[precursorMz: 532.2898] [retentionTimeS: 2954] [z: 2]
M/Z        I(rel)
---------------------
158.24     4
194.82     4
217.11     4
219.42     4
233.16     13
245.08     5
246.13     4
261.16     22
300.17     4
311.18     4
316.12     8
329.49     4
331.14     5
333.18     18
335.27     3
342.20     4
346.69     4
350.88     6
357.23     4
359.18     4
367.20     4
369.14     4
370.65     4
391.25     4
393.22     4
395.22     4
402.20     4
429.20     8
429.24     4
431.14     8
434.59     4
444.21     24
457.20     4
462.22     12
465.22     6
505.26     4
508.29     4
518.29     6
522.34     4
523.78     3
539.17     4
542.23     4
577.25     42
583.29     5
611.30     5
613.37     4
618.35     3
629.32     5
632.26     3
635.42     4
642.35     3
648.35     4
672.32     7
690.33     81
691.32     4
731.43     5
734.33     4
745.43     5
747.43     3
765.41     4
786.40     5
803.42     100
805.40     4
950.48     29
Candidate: LFILDEADK
Reliability: 0.99
Could also be: none
Modified residues: none
Formula: C49H78N10O16
Share of listed intensity explained: 65%
Bonds covered: 6 of 8
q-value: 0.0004
Organism: Homo sapiens
Order taken from the database: A7-K9
Annotated peaks:
y3: 333.18
y4: 462.22
y5: 577.25
y6: 690.33
y7: 803.42
y8: 950.48
b2: 261.16
y4-H2O: 444.21
y6-H2O: 672.32
y7-NH3: 786.40
a2: 233.16
precursor-NH3(2+): 523.78
int. DE: 245.08
int. LDEA: 429.20
int. DEAD: 431.14

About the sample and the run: Sample origin: Homo sapiens. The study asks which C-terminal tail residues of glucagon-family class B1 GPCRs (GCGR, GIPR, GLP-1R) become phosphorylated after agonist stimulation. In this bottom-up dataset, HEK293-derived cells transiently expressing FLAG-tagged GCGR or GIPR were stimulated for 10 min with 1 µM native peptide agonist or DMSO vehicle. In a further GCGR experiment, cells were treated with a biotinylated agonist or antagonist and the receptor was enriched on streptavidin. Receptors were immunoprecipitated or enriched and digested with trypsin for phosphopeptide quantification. Sample conditions: strain: FreeStyle 293-F; material: cells; treatment: glucagon (1-29); dose: 1 µM; time: 10 min. The proteins had been digested by trypsin.